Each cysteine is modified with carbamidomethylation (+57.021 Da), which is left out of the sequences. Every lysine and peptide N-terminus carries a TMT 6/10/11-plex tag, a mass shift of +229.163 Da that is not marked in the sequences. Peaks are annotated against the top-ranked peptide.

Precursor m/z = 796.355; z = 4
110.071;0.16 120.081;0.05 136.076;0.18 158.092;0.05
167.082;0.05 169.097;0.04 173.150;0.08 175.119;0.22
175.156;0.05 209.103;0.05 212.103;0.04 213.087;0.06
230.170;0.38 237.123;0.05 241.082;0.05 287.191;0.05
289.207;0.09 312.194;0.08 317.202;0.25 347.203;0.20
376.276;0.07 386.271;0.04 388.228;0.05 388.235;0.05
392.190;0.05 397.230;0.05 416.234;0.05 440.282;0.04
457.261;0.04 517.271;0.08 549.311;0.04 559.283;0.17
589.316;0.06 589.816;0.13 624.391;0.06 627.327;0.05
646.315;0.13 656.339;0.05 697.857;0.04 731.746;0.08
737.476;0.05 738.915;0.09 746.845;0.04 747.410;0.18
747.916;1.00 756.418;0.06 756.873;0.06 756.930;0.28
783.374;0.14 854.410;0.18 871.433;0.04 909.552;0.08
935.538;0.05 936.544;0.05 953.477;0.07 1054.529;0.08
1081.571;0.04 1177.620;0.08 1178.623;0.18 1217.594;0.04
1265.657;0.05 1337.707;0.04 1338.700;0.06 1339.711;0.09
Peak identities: 175.12 is y1 +R; 388.23 is y3 +NV; 517.27 is y4 +E; 646.32 is y5 +E; 783.37 is y6 +H; 392.19 is y6(2+); 854.41 is y7 +A; 953.48 is y8 +V; 1054.53 is y9 +T; 1217.59 is y10 +Y; 386.27 is b1 +R; 158.09 is y1-17; 440.28 is b2-17; 312.19 is b4-98(2+); 110.07 is Imm-H; 120.08 is Imm-F; 136.08 is Imm-Y; 230.17 is intact tag
Putative IDs:
- RAPS(ph)TS(ph)PSFEGTQETYTVAHEENVR (40%)
- RAPS(ph)T(ph)SPSFEGTQETYTVAHEENVR (10%)
- RAPS(ph)TSPS(ph)FEGTQETYTVAHEENVR (10%)
- RAPS(ph)TSPSFEGT(ph)QETYTVAHEENVR (5%)
Precursor neutral mass: 3181.391 Da

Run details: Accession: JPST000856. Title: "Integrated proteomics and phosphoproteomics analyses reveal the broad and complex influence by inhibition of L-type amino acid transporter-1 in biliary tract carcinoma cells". The analysed material came from Homo sapiens. Digestion: trypsin. Instrument | Q Exactive.